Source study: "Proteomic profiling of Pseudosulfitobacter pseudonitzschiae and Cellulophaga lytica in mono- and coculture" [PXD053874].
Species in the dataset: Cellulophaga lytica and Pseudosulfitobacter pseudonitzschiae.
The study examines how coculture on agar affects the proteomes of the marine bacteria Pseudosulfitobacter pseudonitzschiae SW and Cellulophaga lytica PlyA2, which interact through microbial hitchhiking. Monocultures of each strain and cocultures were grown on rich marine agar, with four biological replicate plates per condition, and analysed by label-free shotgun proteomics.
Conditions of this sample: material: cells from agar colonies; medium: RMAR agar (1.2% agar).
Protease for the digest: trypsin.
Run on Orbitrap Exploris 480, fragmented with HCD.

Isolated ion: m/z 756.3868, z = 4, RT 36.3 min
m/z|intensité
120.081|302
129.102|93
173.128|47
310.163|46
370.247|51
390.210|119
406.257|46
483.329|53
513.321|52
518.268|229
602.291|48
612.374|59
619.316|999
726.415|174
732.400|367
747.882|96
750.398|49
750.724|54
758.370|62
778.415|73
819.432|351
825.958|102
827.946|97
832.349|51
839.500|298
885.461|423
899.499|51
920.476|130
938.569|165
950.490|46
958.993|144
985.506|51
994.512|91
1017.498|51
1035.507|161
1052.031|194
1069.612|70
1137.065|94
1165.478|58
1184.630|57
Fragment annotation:
ion	m/z
y3	390.210
y4	518.268
y5	619.316
y5++	310.163
y6	732.400
y7	819.432
y8	920.476
y9	1035.507
b4	370.247
b5	483.329
b6	612.374
b7	726.415
b8	839.500
b9	938.569
b10	1069.612
b11	1184.630
b15++	778.415
b16++	827.946
b17++	885.461
b18++	958.993
b19++	994.512
b20++	1052.031
y5-NH3	602.291
y9-H2O	1017.498
b3-H2O++	120.081
b19-H2O++	985.506
b22-H2O++	1137.065
Leading candidate: KGAILENIVMDDKGAVDFADTSITQNTR
Estimated probability: 99%
Close rivals: nothing close
Molecular formula: C128H212N36O46S | Calculated monoisotopic mass: 3021.5077 Da | Precursor error: +3.4 ppm | Intensity explained: 86% | Bonds covered: 19 of 27 | Source protein: Phosphoenolpyruvate carboxykinase (ATP) (pckA, F0RDJ9) | Residues: 296-323 | Organism: Cellulophaga lytica | Precursor neutral mass: 3021.518 Da | Residues whose order the peaks leave open: K1-I4, D12-A15, N26-R28